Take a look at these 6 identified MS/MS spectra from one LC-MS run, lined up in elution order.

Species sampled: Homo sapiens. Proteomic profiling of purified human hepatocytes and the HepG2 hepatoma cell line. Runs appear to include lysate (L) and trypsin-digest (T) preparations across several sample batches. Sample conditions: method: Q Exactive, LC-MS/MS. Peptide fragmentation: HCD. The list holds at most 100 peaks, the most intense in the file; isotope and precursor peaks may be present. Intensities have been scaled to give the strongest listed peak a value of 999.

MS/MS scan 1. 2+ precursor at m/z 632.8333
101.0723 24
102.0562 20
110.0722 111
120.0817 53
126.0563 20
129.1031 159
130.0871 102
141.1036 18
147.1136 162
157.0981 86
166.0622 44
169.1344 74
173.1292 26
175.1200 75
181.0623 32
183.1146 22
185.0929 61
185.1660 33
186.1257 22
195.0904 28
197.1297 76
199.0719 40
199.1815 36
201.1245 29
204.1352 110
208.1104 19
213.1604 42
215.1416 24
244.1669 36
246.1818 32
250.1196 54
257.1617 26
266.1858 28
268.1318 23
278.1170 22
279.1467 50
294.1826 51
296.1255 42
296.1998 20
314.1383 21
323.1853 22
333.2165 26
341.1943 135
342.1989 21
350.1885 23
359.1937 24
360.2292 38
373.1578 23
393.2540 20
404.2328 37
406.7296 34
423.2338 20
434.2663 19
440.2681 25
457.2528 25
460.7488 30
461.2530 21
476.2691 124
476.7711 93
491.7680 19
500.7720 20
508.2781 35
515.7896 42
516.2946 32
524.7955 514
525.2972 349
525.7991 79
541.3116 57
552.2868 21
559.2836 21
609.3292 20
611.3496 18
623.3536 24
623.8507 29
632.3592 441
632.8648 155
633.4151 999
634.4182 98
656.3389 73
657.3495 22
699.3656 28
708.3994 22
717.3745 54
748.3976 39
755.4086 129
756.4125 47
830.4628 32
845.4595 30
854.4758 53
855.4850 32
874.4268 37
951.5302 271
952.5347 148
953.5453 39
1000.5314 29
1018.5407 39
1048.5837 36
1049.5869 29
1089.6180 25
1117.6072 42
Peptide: [Acetyl]-SSPPVVDTVHGK (almost certain, 99%)
Modifications: acetylation on the N-terminus
Observed mass: 1263.652 Da
Explained peaks:
147.1136  y1
204.1352  y2
341.1943  y3
440.2681  y4
541.3116  y5
656.3389  y6
755.4086  y7
854.4758  y8
951.5302  y9
476.2691  y9++
1048.5837  y10
524.7955  y10++
314.1383  b3
609.3292  b6
129.1031  y1-H2O
130.0871  y1-NH3
186.1257  y2-H2O
323.1853  y3-H2O
423.2338  y4-NH3
515.7896  y10-H2O++
1117.6072  y11-H2O
199.0719  b2-H2O
296.1255  b3-H2O
102.0562  a1
157.0981  int. SP-CO
169.1344  int. PV-CO
173.1292  int. TV-CO
183.1146  int. TV-H2O
185.0929  int. SP
195.0904  int. HG
197.1297  int. PV
201.1245  int. TV
294.1826  int. PPV
296.1998  int. PVV
393.2540  int. PPVV
508.2781  int. PPVVD
110.0722  immonium H
342.1989  y3 isotope
476.7711  y9++ isotope
516.2946  y10-H2O++ isotope
525.2972  y10++ isotope
525.7991  y10++ 2nd isotope
756.4125  y7 isotope
855.4850  y8 isotope
952.5347  y9 isotope
953.5453  y9 2nd isotope
1049.5869  y10 isotope

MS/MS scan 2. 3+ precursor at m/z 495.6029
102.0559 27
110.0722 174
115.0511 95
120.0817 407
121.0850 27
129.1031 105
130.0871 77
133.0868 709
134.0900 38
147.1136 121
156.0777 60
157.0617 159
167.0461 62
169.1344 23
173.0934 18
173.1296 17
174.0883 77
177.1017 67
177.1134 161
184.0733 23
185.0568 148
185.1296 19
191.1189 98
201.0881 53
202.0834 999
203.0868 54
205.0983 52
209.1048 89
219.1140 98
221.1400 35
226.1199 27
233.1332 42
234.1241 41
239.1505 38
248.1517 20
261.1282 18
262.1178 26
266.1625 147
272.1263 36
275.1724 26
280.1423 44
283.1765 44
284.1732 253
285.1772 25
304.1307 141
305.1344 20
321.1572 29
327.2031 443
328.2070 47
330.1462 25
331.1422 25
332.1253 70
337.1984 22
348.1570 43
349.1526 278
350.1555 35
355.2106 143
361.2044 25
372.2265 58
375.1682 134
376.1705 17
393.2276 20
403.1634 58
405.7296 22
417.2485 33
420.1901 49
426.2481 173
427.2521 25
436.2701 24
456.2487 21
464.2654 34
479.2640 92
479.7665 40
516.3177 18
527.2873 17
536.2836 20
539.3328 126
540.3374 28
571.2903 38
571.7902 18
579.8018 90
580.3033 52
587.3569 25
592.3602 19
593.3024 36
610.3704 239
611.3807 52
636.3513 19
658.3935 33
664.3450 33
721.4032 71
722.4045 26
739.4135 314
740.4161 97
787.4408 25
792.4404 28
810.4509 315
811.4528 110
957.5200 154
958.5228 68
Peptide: [Acetyl]-RKSNFAEALAAHK (highly likely, 90%)
Modifications: acetylation on the N-terminus
Observed mass: 1483.787 Da
Explained peaks:
147.1136  y1
284.1732  y2
355.2106  y3
426.2481  y4
539.3328  y5
610.3704  y6
739.4135  y7
810.4509  y8
405.7296  y8++
957.5200  y9
479.2640  y9++
536.2836  y10++
579.8018  y11++
129.1031  y1-H2O
130.0871  y1-NH3
266.1625  y2-H2O
337.1984  y3-H2O
721.4032  y7-H2O
361.2044  y7-H2O++
792.4404  y8-H2O
571.2903  y11-NH3++
272.1263  int. AEA
280.1423  int. AAH
327.2031  int. ALAA
330.1462  int. FAE-H2O
331.1422  int. SNF-H2O
348.1570  int. FAE
349.1526  int. SNF
393.2276  int. LAAH
420.1901  int. SNFA
102.0559  immonium E
110.0722  immonium H
120.0817  immonium F
121.0850  immonium F isotope
285.1772  y2 isotope
328.2070  int. ALAA isotope
350.1555  int. SNF isotope
427.2521  y4 isotope
479.7665  y9++ isotope
540.3374  y5 isotope
571.7902  y11-NH3++ isotope
580.3033  y11++ isotope
722.4045  y7-H2O isotope
740.4161  y7 isotope
811.4528  y8 isotope
958.5228  y9 isotope

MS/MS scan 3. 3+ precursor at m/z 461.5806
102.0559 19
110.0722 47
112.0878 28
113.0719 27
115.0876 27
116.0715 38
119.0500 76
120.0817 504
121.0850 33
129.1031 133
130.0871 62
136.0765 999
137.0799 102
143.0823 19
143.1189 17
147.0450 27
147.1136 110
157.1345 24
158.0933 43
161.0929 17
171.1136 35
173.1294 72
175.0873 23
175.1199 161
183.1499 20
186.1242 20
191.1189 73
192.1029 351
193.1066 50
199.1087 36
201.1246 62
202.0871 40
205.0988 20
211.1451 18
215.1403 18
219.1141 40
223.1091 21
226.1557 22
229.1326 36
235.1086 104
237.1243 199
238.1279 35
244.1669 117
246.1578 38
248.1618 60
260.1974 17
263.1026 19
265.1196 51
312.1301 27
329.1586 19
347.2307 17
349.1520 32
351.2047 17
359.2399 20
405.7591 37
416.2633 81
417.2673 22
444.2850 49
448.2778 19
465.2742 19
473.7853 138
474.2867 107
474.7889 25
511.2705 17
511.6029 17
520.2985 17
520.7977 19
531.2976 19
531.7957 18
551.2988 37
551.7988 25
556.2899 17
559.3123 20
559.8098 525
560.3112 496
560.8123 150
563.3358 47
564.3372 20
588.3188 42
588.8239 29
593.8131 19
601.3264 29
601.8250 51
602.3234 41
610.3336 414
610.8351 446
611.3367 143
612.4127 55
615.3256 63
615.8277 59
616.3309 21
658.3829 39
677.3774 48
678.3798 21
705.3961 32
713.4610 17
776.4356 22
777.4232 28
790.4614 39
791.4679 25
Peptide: YTGDRLNFGLAR (almost certain, 99%)
Modifications: none
Observed mass: 1381.720 Da
Explained peaks:
175.1199  y1
246.1578  y2
359.2399  y3
416.2633  y4
563.3358  y5
677.3774  y6
790.4614  y7
473.7853  y8++
531.2976  y9++
559.8098  y10++
610.3336  y11++
265.1196  b2
158.0933  y1-NH3
229.1326  y2-NH3
465.2742  y8-NH3++
551.2988  y10-NH3++
601.3264  y11-H2O++
601.8250  y11-NH3++
237.1243  a2
143.1189  int. GL-CO
171.1136  int. GL
205.0988  int. FG
329.1586  int. GDR
112.0878  immonium R-NH3
120.0817  immonium F
136.0765  immonium Y
121.0850  immonium F isotope
137.0799  immonium Y isotope
238.1279  a2 isotope
417.2673  y4 isotope
474.2867  y8++ isotope
474.7889  y8++ 2nd isotope
531.7957  y9++ isotope
551.7988  y10-NH3++ isotope
560.3112  y10++ isotope
560.8123  y10++ 2nd isotope
564.3372  y5 isotope
602.3234  y11-NH3++ isotope
610.8351  y11++ isotope
611.3367  y11++ 2nd isotope
678.3798  y6 isotope
791.4679  y7 isotope

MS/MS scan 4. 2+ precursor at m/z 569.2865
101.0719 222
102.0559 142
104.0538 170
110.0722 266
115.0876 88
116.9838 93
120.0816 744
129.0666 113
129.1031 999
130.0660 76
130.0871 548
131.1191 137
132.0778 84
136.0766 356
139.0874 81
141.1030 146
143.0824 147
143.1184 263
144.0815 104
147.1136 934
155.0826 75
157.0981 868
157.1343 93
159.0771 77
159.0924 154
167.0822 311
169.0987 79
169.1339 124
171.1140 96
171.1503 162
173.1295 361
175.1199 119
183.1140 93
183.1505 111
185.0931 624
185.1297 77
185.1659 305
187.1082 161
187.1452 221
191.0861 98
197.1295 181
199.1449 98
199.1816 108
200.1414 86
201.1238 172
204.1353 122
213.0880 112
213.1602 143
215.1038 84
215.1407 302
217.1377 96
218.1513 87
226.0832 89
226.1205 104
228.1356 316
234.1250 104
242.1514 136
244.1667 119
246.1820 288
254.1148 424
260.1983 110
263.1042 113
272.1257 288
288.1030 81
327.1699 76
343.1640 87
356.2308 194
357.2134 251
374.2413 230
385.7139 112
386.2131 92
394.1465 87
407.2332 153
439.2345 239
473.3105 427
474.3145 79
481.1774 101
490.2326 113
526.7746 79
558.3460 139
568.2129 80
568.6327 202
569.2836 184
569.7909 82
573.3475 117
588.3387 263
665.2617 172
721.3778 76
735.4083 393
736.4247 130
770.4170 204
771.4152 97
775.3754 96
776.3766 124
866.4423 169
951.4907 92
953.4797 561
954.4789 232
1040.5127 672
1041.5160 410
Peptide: PSSMFDVQVK (almost certain, 99%)
Modifications: none
Observed mass: 1136.558 Da
Explained peaks:
147.1136  y1
246.1820  y2
374.2413  y3
473.3105  y4
588.3387  y5
735.4083  y6
866.4423  y7
953.4797  y8
1040.5127  y9
185.0931  b2
272.1257  b3
665.2617  b6
129.1031  y1-H2O
130.0871  y1-NH3
356.2308  y3-H2O
357.2134  y3-NH3
167.0822  b2-H2O
254.1148  b3-H2O
157.0981  a2
569.2836  precursor++
187.1082  int. DV-CO
200.1414  int. VQ-CO
215.1038  int. DV
228.1356  int. VQ
263.1042  int. FD
343.1640  int. DVQ
394.1465  int. MFD
481.1774  int. SMFD
490.2326  int. FDVQ
101.0719  immonium Q
104.0538  immonium M
120.0816  immonium F
474.3145  y4 isotope
954.4789  y8 isotope
1041.5160  y9 isotope

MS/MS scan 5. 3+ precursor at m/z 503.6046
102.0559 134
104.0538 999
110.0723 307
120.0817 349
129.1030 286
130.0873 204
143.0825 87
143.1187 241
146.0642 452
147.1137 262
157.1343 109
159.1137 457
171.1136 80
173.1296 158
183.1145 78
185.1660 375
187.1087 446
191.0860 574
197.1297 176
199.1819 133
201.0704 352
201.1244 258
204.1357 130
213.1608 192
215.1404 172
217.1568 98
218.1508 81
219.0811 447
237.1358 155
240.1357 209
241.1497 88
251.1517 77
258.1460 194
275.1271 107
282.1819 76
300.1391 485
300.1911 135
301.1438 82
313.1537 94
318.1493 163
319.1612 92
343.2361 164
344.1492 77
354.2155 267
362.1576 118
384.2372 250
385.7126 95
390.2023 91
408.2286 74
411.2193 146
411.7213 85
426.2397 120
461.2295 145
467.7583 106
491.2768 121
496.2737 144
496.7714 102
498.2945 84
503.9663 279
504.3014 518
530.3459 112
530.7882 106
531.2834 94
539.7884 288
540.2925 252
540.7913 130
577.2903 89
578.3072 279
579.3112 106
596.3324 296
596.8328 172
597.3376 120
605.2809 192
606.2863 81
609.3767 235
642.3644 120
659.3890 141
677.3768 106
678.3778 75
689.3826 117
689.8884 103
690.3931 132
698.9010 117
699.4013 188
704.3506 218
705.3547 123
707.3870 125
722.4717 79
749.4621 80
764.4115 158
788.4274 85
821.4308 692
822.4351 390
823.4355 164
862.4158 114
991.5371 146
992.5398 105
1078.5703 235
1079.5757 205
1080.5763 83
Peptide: MSVLSGIGSVSHHVV (almost certain, 99%)
Modifications: none
Observed mass: 1507.792 Da
Explained peaks:
217.1568  y2
354.2155  y3
491.2768  y4
578.3072  y5
677.3768  y6
764.4115  y7
821.4308  y8
411.2193  y8++
467.7583  y9++
991.5371  y10
496.2737  y10++
1078.5703  y11
539.7884  y11++
596.3324  y12++
689.3826  y14++
219.0811  b2
318.1493  b3
530.7882  y11-H2O++
201.0704  b2-H2O
300.1391  b3-H2O
191.0860  a2
240.1357  int. LSG-H2O
258.1460  int. LSG
282.1819  int. SVL-H2O
300.1911  int. SVL
344.1492  int. SHH-H2O
362.1576  int. SHH
461.2295  int. VSHH
104.0538  immonium M
110.0723  immonium H
301.1438  b3-H2O isotope
411.7213  y8++ isotope
496.7714  y10++ isotope
540.2925  y11++ isotope
540.7913  y11++ 2nd isotope
579.3112  y5 isotope
596.8328  y12++ isotope
597.3376  y12++ 2nd isotope
678.3778  y6 isotope
689.8884  y14++ isotope
690.3931  y14++ 2nd isotope
822.4351  y8 isotope
823.4355  y8 2nd isotope
992.5398  y10 isotope
1079.5757  y11 isotope
1080.5763  y11 2nd isotope

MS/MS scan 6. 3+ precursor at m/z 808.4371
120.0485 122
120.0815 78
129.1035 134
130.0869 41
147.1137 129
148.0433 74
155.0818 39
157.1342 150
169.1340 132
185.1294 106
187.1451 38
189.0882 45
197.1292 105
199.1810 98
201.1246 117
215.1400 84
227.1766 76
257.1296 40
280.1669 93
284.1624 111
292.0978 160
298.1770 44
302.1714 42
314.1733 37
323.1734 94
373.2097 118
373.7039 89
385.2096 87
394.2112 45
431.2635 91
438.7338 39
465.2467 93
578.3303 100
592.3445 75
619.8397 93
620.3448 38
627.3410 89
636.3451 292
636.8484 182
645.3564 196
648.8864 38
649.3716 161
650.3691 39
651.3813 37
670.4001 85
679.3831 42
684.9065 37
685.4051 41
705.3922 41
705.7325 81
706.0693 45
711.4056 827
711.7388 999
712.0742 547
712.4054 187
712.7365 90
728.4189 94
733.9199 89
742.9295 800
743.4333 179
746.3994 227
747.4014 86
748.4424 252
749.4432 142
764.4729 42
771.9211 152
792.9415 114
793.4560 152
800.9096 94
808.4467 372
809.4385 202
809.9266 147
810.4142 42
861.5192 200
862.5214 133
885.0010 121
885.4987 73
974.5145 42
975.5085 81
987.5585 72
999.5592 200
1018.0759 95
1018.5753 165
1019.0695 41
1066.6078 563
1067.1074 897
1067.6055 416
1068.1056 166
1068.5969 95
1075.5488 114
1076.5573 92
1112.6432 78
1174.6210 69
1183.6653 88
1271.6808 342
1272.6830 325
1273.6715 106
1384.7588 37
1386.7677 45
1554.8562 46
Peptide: SGM[Oxidation]PPGAAAIAVLPVTLDTPMNRK (highly likely, 90%)
Modifications: oxidation on M3
Observed mass: 2422.289 Da
Explained peaks:
147.1137  y1
645.3564  y5
323.1734  y5++
746.3994  y6
373.7039  y6++
974.5145  y8
1075.5488  y9
1174.6210  y10
1271.6808  y11
636.3451  y11++
1384.7588  y12
1554.8562  y14
1018.0759  y20++
1066.6078  y21++
711.4056  y21+++
292.0978  b3
129.1035  y1-H2O
130.0869  y1-NH3
627.3410  y11-H2O++
733.9199  y13-NH3++
280.1669  int. PVT-H2O
298.1770  int. PVT
394.2112  int. PPGAA
465.2467  int. PPGAAA
636.8484  y11++ isotope
711.7388  y21+++ isotope
712.0742  y21+++ 2nd isotope
712.4054  y21+++ 3rd isotope
747.4014  y6 isotope
1018.5753  y20++ isotope
1019.0695  y20++ 2nd isotope
1067.1074  y21++ isotope
1067.6055  y21++ 2nd isotope
1068.1056  y21++ 3rd isotope
1076.5573  y9 isotope
1272.6830  y11 isotope